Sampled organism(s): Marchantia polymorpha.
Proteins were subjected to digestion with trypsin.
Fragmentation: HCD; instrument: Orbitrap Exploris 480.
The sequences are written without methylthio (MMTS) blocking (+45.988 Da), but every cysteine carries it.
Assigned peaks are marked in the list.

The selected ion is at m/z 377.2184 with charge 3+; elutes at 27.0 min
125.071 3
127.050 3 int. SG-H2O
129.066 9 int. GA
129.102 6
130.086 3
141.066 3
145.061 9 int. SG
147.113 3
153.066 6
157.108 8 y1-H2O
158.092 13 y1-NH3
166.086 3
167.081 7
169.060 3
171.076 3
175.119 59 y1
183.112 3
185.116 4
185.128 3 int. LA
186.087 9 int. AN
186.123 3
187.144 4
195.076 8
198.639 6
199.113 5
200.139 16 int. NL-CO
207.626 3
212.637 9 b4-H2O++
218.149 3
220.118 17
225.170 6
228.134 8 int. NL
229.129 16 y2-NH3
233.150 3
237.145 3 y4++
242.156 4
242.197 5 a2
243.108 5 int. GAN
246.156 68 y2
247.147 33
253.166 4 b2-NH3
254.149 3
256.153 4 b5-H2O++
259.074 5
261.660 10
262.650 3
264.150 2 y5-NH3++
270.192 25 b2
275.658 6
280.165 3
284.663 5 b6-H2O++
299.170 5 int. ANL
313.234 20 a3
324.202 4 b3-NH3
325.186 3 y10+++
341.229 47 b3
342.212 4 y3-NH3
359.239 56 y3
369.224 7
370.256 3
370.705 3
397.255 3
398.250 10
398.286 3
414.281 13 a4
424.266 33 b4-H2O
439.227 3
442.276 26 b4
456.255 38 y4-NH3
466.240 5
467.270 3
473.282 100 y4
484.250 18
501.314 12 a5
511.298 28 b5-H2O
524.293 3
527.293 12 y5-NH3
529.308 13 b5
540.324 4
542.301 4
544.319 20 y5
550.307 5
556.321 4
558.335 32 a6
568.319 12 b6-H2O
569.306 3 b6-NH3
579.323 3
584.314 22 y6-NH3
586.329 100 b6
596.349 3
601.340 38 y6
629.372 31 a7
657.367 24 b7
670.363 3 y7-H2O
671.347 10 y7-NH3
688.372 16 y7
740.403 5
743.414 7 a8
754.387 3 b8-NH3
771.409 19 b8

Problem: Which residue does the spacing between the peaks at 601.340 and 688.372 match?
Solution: A residue mass of 87.032, that of serine (S), matches the observed gap of 87.032.

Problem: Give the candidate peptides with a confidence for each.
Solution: RLATSGANLAR
P(correct): 99%